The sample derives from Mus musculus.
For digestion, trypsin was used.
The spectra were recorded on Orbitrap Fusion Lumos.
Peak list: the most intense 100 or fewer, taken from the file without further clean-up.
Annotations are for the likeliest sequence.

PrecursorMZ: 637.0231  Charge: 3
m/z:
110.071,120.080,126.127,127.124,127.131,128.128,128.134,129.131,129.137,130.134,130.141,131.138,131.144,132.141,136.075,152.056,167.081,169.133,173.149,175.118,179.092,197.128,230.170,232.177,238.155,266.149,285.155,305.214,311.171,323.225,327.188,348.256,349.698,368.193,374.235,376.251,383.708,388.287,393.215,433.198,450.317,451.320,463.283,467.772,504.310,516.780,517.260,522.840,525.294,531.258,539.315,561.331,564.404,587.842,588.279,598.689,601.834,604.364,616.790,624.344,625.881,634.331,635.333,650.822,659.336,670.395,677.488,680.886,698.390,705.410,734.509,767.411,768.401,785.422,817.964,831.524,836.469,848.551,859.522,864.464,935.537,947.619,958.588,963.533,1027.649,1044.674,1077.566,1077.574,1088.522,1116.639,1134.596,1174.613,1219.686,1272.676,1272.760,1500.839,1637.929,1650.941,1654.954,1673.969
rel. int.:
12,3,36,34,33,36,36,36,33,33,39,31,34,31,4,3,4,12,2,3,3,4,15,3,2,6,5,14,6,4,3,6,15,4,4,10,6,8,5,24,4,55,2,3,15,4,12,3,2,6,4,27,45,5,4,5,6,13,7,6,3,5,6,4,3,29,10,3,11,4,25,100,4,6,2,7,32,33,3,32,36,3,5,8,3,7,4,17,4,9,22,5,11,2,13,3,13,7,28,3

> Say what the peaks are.
110.07 [H immonium] | 126.13 [reporter] | 127.12 [reporter] | 127.13 [reporter] | 128.13 [reporter] | 128.13 [reporter] | 129.13 [reporter] | 129.14 [reporter] | 130.13 [reporter] | 130.14 [reporter] | 131.14 [reporter] | 131.14 [reporter] | 132.14 [reporter] | 169.13 [int(PV-28)] | 197.13 [int(PV)] | 285.16 [int(NGL)] | 305.21 [intact tag] | 311.17 [int(PVN)] | 348.26 [a1] | 349.70 [b4^2] | 368.19 [int(PVNG)] | 376.25 [b1] | 433.20 [b5^2] | 451.32 [y1] | 504.31 [b2] | 522.84 [y7^2] | 531.26 [b7^2] | 561.33 [b3] | 564.40 [y2] | 588.28 [b8^2] | 604.36 [prec-98^3] | 616.79 [b9^2] | 624.34 [b10-98^2] | 625.88 [y9-98^2] | 670.40 [a4] | 677.49 [y3] | 680.89 [b11-98^2] | 698.39 [b4] | 734.51 [y4] | 767.41 [y11^2] | 831.52 [y5-17] | 848.55 [y5] | 864.46 [b6-98] | 947.62 [y6] | 963.53 [b7-98] | 1027.65 [y7-17] | 1044.67 [y7] | 1077.57 [b8-98] | 1134.60 [b9-98]

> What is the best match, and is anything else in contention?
{"[TMTpro]-AQGHS[Phospho]PVNGLLK[TMTpro]": "99%"}

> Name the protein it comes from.
Cyclin-L2 (Ccnl2, Q9JJA7), residues 362 to 373.

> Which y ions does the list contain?
y1, y2, y3, y4, y5, y6, y7 and y11.

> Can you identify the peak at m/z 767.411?
That peak, m/z 767.411, is y11^2: the last 11 residues (QGHSPVNGLLK), charge 2+.